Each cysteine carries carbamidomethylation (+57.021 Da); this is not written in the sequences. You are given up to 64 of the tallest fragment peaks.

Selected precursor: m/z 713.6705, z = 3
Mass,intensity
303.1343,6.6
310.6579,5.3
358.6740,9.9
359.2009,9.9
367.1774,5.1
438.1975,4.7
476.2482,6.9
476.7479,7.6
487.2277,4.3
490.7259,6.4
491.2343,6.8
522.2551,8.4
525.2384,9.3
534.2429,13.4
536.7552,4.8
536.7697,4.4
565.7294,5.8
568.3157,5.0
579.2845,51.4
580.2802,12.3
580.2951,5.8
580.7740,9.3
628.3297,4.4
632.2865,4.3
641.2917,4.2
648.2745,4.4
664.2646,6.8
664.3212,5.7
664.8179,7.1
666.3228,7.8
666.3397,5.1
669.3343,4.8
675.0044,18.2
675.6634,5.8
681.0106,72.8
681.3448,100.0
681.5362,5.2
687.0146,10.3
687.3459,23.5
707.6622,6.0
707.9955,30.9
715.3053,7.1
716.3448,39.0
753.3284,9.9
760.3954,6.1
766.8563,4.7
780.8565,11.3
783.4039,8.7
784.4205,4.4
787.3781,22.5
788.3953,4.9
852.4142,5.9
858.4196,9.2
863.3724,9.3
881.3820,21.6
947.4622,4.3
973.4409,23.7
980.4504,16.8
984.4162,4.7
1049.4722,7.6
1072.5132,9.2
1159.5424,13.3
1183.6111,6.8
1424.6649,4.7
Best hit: RIS[Phospho]QTSQVSVDAAHGYSPR (75%) / RISQT[Phospho]SQVSVDAAHGYSPR (20%) / RISQTS[Phospho]QVSVDAAHGYSPR (5%)
Protein match: Ryanodine receptor 2 (RYR2, Q92736) | Species: Homo sapiens | Precursor neutral mass: 2137.990 Da
Peak identities (top candidate): 358.6740 -> y6++, 359.2009 -> y3, 487.2277 -> y9++, 490.7259 -> b8++, 522.2551 -> y4, 525.2384 -> b9-H2O++, 534.2429 -> b9++, 536.7552 -> y10++, 568.3157 -> b5-H3PO4, 579.2845 -> y5, 580.2802 -> y11++, 632.2865 -> b11-H2O++, 641.2917 -> b11++, 648.2745 -> b5-H2O, 681.0106 -> prec-H3PO4+++, 681.3448 -> prec-H3PO4+++ isotope, 707.6622 -> prec-H2O+++, 707.9955 -> prec-NH3+++, 716.3448 -> y6, 753.3284 -> b6, 780.8565 -> b14++, 783.4039 -> b7-H3PO4, 787.3781 -> y7, 858.4196 -> y8, 863.3724 -> b7-H2O, 881.3820 -> b7, 973.4409 -> y9, 980.4504 -> b8, 1049.4722 -> b9-H2O, 1072.5132 -> y10, 1159.5424 -> y11, 1183.6111 -> b11-H3PO4

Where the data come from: Source species: Homo sapiens. The digest was prepared with trypsin. Data were collected on autoflex.